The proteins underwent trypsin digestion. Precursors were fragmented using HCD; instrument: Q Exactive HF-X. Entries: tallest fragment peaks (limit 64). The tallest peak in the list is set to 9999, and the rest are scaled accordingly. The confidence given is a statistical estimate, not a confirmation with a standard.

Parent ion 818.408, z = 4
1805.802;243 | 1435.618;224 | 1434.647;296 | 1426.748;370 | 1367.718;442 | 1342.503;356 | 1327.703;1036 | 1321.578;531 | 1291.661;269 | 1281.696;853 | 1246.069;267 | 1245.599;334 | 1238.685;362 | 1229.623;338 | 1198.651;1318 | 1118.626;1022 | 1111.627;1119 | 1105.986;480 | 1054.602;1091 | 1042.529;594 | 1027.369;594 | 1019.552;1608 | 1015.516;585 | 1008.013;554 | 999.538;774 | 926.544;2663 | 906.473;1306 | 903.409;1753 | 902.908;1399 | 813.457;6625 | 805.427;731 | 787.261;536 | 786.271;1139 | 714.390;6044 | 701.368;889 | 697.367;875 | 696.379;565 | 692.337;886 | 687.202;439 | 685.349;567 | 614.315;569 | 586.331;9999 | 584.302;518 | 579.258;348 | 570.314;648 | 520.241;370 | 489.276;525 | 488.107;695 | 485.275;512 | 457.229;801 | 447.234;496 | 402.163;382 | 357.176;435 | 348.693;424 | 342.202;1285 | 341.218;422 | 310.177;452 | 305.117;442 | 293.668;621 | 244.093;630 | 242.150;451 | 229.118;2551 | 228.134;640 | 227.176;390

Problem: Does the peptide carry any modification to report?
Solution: Yes: oxidation on M20.

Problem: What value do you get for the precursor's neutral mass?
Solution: With 1.00728 as the proton mass, (m/z − 1.00728) × 4 = 3269.603 Da.

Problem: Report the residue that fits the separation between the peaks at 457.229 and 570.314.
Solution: The separation is 113.085, consistent with leucine or isoleucine (L/I) at residue mass 113.084.

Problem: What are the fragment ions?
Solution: b2+ 229.118, y2+ 310.177, b3+ 342.202, y5++ 357.176, y3+ 447.234, b4+ 457.229, b5+ 570.314, y4+ 584.302, y14++ 902.908, y14++ isotope 903.409, b11+ 1238.685, y10+ 1321.578, y11+ 1434.647

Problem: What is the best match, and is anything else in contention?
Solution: DLLDLLVEAKQEVPSWLENM(ox)AFEHHYK
Est. probability: 99%

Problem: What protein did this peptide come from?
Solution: Putative ATP-dependent RNA helicase Pl10 (D1Pas1, P16381), residues 554 to 580; it is shared, with other genes numbering 1.